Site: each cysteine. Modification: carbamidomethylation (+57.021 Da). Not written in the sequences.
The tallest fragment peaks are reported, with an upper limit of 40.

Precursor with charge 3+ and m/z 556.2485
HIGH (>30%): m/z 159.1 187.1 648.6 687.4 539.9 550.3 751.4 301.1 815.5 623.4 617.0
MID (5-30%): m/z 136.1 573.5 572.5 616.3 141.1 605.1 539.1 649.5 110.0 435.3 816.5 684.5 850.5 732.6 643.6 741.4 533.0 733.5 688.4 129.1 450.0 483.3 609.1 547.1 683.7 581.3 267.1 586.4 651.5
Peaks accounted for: 435.3 = y3 +IM(ox)R; 550.3 = y4 +D; 687.4 = y5 +H; 815.5 = y6 +Q; 605.1 = y9++ +MYV; 648.6 = y10++ +S; 187.1 = b2 +DA; 301.1 = b3 +N; 617.0 = b11++; 159.1 = a2; 110.0 = imm(H); 136.1 = imm(Y); 688.4 = y5 isotope
Rank 1: DANASMYVQHDIM(ox)R
Confidence: confident
Mods: oxidation on M13; Elemental formula: C68H107N21O24S2; Calculated mass: 1665.7239 Da; Error: -0.2 ppm; Explained intensity: 44%; Bond coverage: 8 of 13; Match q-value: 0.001; Observed mass: 1665.724 Da

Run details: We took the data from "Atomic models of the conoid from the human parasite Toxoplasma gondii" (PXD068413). organism=Toxoplasma gondii. The digestion used trypsin. Mass spectrometer: Orbitrap Eclipse. Fragments were measured at unit resolution, so match them within 0.5 m/z.